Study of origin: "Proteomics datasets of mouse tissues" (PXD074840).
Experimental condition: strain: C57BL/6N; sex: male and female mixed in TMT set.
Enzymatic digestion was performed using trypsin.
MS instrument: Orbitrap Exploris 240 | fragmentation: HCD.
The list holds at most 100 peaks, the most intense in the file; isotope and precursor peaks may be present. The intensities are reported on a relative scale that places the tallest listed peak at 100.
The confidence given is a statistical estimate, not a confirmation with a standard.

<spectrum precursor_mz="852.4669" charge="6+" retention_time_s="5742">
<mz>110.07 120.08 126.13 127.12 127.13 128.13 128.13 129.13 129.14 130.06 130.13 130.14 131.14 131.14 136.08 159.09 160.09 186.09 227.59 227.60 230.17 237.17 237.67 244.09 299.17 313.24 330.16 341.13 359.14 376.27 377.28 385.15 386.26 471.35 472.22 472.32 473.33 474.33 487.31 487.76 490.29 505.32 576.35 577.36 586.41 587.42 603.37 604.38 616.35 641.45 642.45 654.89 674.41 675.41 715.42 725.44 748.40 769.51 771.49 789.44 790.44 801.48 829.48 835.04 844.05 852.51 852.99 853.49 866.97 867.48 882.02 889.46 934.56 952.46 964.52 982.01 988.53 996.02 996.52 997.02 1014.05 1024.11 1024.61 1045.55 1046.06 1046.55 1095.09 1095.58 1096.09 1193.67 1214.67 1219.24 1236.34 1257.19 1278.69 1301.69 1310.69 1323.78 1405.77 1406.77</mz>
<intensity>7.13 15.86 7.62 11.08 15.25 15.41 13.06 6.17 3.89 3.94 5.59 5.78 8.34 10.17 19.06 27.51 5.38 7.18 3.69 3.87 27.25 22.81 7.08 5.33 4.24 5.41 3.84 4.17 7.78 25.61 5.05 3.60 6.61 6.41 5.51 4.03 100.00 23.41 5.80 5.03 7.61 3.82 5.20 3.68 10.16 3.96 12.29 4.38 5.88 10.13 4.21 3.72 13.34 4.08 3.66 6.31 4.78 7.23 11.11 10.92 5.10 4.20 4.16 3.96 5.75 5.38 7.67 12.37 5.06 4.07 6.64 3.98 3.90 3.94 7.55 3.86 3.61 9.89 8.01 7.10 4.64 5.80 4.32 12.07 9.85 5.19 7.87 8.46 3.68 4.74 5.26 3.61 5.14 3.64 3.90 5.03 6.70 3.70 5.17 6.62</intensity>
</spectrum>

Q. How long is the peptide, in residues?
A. 36 amino acid residues.

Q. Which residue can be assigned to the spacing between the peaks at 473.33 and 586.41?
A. Gap 113.08: leucine or isoleucine (L/I), residue mass 113.08.

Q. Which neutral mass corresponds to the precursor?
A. The calculation (m/z − 1.00728) × 6 returns 5108.758 Da.

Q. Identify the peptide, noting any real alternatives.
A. (+229.16)-M(+15.99)LLADQGQSWK(+229.16)EEVVTIDTWMQGLLK(+229.16)PTC(+57.02)LYGQLPK(+229.16)
Posterior probability: 99%

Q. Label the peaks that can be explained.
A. 126.13 tag reporter, 127.12 tag reporter, 127.13 tag reporter, 128.13 tag reporter, 128.13 tag reporter, 129.13 tag reporter, 129.14 tag reporter, 130.13 tag reporter, 130.14 tag reporter, 131.14 tag reporter, 131.14 tag reporter, 136.08 imm(Y), 159.09 imm(W), 160.09 imm(W) isotope, 186.09 QG internal, 230.17 whole tag, 237.17 y2++, 237.67 y2++ isotope, 244.09 DQ internal, 299.17 QGL internal, 330.16 TID internal, 341.13 PTC(+57.02)-H2O internal, 359.14 PTC(+57.02) internal, 376.27 y1, 377.28 y1 isotope, 471.35 LK(+229.16) internal, 472.22 PTC(+57.02)L internal, 473.33 y2, 474.33 y2 isotope, 487.31 K(+229.16)E internal, 490.29 b2, 586.41 y3, 587.42 y3 isotope, 603.37 b3, 604.38 b3 isotope, 616.35 K(+229.16)EE internal, 641.45 GLLK(+229.16) internal, 642.45 GLLK(+229.16) internal isotope, 674.41 b4, 675.41 b4 isotope, 715.42 K(+229.16)EEV internal, 725.44 b5-CH4SO, 771.49 y5, 789.44 b5, 790.44 b5 isotope, 853.49 b6-CH4SO, 866.97 b11++, 867.48 b11++ isotope, 882.02 y11++, 934.56 y6, 996.02 b13++, 996.52 b13++ isotope, 997.02 b13++ 2nd isotope, 1045.55 b14++, 1046.06 b14++ isotope, 1046.55 b14++ 2nd isotope, 1095.09 b15++, 1095.58 b15++ isotope, 1096.09 b15++ 2nd isotope, 1301.69 b28+++, 1405.77 y10, 1406.77 y10 isotope

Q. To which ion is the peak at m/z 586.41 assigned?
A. m/z 586.41 is y3: the last 3 residues (LPK), charge 1+.

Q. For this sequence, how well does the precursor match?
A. The m/z should be 852.4667 in theory, so the error is +0.3 ppm.